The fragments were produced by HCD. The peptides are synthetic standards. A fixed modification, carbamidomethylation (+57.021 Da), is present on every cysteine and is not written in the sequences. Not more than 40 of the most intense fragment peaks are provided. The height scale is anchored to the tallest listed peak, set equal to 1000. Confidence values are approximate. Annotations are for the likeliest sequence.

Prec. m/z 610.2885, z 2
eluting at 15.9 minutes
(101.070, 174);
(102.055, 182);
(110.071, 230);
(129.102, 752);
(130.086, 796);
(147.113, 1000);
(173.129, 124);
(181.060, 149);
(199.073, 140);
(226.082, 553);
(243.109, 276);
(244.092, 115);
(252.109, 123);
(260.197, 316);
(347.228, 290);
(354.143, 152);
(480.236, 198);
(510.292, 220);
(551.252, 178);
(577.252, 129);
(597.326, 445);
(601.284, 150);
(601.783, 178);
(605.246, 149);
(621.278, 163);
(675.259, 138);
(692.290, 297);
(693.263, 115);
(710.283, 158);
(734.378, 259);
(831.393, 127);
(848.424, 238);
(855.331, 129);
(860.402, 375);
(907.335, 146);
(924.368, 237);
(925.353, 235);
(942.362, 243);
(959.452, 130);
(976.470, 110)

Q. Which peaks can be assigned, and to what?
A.
- y1 +K, 147.113
- y2 +L, 260.197
- y3 +S, 347.228
- y4 +Y, 510.292
- y5 +S, 597.326
- y6 +H, 734.378
- y7 +N, 848.424
- b2 +EN, 244.092
- b6, 710.283
- y1-H2O, 129.102
- y1-NH3, 130.086
- y7-NH3, 831.393
- y8-NH3, 959.452
- y8-NH3^2, 480.236
- b2-H2O, 226.082
- b3-H2O, 354.143
- b5-H2O, 605.246
- b6-NH3, 693.263
- b7-H2O, 855.331
- b8-H2O, 942.362
- a1, 102.055
- p-H2O^2, 601.284
- NQ internal, 243.109
- NH internal, 252.109
- imm Q, 101.070
- imm H, 110.071
- p-H2O^2+i, 601.783

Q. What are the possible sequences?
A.
1. ENQNHSYSLK (0.99)

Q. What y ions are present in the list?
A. y1, y2, y3, y4, y5, y6 and y7.

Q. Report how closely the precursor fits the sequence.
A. From the calculated m/z, 610.2887, an error of -0.4 ppm follows.